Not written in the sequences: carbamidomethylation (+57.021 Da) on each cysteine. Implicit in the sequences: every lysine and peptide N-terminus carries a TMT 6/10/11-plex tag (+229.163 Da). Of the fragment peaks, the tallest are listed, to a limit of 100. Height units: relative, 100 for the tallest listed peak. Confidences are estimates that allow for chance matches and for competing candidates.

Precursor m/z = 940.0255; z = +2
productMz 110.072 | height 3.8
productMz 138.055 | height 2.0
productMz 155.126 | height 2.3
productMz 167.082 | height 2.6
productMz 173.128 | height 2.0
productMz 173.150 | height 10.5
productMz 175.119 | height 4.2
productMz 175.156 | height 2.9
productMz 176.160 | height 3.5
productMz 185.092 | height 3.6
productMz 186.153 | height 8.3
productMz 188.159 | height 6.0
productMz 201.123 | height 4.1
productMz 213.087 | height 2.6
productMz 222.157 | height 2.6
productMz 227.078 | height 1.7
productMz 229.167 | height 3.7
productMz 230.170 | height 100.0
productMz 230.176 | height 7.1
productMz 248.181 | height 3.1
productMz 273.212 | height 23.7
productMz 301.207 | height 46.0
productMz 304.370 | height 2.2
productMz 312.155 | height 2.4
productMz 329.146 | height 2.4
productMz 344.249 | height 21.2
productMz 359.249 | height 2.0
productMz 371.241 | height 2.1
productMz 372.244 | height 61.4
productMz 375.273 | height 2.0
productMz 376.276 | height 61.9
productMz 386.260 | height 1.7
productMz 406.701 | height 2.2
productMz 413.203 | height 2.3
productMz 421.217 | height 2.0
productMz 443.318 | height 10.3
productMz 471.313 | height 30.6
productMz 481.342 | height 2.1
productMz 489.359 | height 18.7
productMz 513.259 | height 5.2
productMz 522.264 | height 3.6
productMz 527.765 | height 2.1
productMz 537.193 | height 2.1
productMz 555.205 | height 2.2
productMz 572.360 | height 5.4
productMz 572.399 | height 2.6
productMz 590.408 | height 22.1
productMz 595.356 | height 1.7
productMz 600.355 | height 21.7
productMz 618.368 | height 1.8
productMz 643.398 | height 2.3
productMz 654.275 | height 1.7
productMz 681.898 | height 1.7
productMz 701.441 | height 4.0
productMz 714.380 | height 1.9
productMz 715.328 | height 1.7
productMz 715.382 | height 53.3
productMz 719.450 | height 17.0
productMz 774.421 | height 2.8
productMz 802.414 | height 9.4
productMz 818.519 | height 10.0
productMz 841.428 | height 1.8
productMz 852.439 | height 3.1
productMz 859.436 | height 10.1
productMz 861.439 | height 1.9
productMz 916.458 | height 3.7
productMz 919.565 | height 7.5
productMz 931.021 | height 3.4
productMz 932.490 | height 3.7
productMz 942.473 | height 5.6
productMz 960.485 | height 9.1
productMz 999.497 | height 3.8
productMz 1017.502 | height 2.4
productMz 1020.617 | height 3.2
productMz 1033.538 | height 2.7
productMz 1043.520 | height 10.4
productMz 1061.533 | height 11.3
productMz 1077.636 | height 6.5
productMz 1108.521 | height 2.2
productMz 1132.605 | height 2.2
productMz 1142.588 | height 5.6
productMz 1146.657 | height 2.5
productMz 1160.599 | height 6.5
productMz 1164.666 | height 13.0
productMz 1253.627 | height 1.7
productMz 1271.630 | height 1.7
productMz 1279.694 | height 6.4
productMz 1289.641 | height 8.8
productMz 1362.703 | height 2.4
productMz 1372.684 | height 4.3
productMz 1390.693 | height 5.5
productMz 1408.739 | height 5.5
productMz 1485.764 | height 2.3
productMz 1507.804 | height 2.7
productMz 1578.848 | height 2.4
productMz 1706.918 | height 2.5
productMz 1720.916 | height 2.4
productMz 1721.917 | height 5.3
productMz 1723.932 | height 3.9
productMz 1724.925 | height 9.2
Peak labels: 173.13 int TV-CO; 201.12 int TV; 230.17 intact tag; 273.21 a1; 301.21 b1; 344.25 a2; 359.25 y1-NH3; 372.24 b2; 376.28 y1; 443.32 a3; 471.31 b3; 489.36 y2; 572.36 a4; 572.40 y3-H2O; 590.41 y3; 600.36 b4; 701.44 y4-H2O; 715.38 b5; 719.45 y4; 774.42 a6; 802.41 b6; 818.52 y5; 841.43 b7-H2O; 859.44 b7; 919.57 y6; 931.02 p-H2O++; 932.49 a8; 942.47 b8-H2O; 960.49 b8; 1020.62 y7; 1033.54 a9; 1043.52 b9-H2O; 1061.53 b9; 1077.64 y8; 1132.61 a10; 1142.59 b10-H2O; 1146.66 y9-H2O; 1160.60 b10; 1164.67 y9; 1271.63 b11-H2O; 1279.69 y10; 1289.64 b11; 1362.70 a12; 1372.68 b12-H2O; 1390.69 b12; 1408.74 y11; 1485.76 b13-H2O; 1507.80 y12; 1578.85 y13
Interpretation: AAVEDSGTTVETIK
Confidence in the match: 99%
Next best: -
PTMs: only the fixed ones; Molecular formula: C75[13C]8H141N17[15N]2O29; Theoretical neutral mass: 1878.0352 Da; Precursor error: +0.7 ppm; Intensity explained: 81%; Bond coverage: 13 of 13; Protein match: E3 ubiquitin-protein ligase BRE1A (RNF20, Q5VTR2); Location: 23-36; Protein's organism: Homo sapiens; Neutral mass: 1878.036 Da

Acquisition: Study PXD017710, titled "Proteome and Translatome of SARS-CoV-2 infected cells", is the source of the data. Organism of origin: Homo sapiens. Experimental condition: run type: fraction series; material: cells; fraction: 2. enzyme=trypsin. Mass spectrometer: Q Exactive HF. Fragmentation method: HCD.